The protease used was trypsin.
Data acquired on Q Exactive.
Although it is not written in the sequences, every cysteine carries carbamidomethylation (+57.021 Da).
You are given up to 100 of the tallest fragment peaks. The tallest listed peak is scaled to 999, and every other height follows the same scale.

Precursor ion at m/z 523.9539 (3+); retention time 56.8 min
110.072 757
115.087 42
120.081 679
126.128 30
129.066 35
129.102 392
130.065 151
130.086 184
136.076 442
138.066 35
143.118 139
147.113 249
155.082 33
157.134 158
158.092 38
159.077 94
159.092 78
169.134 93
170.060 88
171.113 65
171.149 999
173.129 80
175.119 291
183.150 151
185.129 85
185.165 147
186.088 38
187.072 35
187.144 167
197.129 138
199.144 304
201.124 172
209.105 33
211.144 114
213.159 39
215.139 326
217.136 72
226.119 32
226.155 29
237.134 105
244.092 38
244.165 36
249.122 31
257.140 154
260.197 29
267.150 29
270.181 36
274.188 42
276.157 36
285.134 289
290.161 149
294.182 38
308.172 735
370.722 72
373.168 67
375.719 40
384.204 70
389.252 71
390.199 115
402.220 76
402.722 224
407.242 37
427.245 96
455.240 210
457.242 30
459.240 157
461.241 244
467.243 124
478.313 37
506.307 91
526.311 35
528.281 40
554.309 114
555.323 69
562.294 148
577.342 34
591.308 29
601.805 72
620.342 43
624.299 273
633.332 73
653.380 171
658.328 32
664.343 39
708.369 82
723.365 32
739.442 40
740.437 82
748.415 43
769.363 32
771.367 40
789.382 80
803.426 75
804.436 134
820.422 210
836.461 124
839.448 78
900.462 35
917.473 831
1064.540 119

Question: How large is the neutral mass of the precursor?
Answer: The calculation (m/z − 1.00728) × 3 returns 1568.840 Da.

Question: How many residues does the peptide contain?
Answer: Peptide length = 14 residues.

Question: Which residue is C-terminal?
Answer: Lysine, K.

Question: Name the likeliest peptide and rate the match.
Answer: VVAVHFPPVYANEK
Conf.: very high, 99%

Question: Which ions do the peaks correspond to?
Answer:
m/z 110.072: imm H
m/z 120.081: imm F
m/z 129.102: y1-H2O
m/z 130.086: y1-NH3
m/z 136.076: imm Y
m/z 143.118: internal-VA-CO
m/z 147.113: y1
m/z 158.092: internal-AN-CO
m/z 169.134: internal-PV-CO
m/z 171.113: internal-VA
m/z 171.149: a2
m/z 186.088: internal-AN
m/z 197.129: internal-PV
m/z 199.144: b2
m/z 237.134: internal-VH
m/z 244.092: internal-NE
m/z 257.140: internal-HF-CO
m/z 270.181: b3
m/z 276.157: y2
m/z 285.134: internal-HF
m/z 294.182: internal-PPV
m/z 308.172: internal-AVH
m/z 373.168: y3-NH3
m/z 375.719: b7^2
m/z 384.204: internal-VHF
m/z 390.199: y3
m/z 407.242: internal-VAVH
m/z 455.240: internal-AVHF
m/z 457.242: internal-PPVY
m/z 459.240: y8^2
m/z 461.241: y4
m/z 478.313: a5
m/z 506.307: b5
m/z 528.281: internal-PPVYA
m/z 624.299: y5
m/z 653.380: b6
m/z 723.365: y6
m/z 820.422: y7
m/z 917.473: y8
m/z 1064.540: y9

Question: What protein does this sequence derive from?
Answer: Metallophosphoesterase (MXAN_0344, Q1DFF5), residues 175 to 188.